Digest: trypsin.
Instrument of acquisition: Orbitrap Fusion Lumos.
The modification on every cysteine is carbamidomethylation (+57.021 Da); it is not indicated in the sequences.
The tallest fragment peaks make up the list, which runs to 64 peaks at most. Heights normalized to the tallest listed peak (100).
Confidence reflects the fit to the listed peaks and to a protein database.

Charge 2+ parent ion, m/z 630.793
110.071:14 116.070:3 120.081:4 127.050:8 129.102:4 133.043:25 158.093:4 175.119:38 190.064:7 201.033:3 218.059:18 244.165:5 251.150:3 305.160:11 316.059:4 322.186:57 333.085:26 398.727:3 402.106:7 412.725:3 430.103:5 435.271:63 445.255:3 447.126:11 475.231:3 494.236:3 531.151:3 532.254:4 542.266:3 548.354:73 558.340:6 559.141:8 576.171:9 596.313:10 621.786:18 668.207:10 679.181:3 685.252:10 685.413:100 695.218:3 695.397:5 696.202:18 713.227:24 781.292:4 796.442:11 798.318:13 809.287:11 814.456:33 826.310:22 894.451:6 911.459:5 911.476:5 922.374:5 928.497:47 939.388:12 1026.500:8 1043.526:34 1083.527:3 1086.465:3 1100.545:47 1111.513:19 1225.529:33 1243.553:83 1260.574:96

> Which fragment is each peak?
685.41: y5
1260.57: precursor
548.35: y4
435.27: y3
322.19: y2
928.50: y7
1100.55: y9
175.12: y1
1043.53: y8
814.46: y6
333.09: b3
133.04: a1
713.23: b6
826.31: b7
621.79: precursor-H2O(2+)
218.06: b2
696.20: b6-NH3
110.07: immonium H
798.32: a7
939.39: b8
796.44: y6-H2O
447.13: b4
305.16: y2-NH3
809.29: b7-NH3
576.17: b5
1026.50: y8-NH3
559.14: b5-NH3
190.06: a2
922.37: b8-NH3
430.10: b4-NH3
911.48: y7-NH3
158.09: y1-NH3
120.08: immonium F
542.27: y9-NH3(2+)
398.73: y6-H2O(2+)
251.15: int. HL
1086.47: b9
695.22: b6-H2O
1083.53: y9-NH3
494.24: int. NEHL

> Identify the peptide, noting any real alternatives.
{"CGDNEHLIFR": 0.99}

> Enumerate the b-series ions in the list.
b2, b3, b4, b5, b6, b7, b8 and b9.

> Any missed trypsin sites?
No missed cleavages.

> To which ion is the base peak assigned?
Peak at m/z 685.413, assigned y5: the last 5 residues (HLIFR), charge 1+.